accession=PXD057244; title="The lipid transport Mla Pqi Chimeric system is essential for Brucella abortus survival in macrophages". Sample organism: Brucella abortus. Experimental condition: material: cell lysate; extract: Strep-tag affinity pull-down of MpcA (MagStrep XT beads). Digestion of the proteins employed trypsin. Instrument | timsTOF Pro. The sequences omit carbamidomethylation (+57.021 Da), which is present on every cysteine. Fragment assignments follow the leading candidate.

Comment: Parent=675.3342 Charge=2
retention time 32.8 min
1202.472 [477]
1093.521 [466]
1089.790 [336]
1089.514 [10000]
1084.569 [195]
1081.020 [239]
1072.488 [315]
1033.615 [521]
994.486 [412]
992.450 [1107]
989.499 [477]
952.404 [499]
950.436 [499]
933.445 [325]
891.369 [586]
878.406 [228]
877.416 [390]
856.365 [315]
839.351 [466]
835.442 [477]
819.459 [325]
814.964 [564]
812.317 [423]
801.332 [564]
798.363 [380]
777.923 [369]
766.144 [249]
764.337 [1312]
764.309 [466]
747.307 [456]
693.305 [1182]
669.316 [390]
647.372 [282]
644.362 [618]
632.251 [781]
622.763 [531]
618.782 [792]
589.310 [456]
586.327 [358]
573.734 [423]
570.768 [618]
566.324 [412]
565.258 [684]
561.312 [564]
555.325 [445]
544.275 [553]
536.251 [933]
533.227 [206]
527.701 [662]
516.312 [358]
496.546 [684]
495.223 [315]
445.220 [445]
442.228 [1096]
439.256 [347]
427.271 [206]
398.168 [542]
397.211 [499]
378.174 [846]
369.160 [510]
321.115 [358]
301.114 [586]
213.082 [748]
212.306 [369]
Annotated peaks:
536.25  y10-H2O^2+
586.33  b5
618.78  y11^2+
693.31  y6
747.31  y7-NH3
764.34  y7
877.42  y8
992.45  y9
1072.49  y10-NH3
1089.51  y10
Ranking:
1. LFPDIAEDNTSK	0.99
Mods: none | Molecular formula: C59H92N14O22 | Cleavages seen: 6 of 11 | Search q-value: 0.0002 | Organism: Brucella abortus | Neutral mass: 1348.654 Da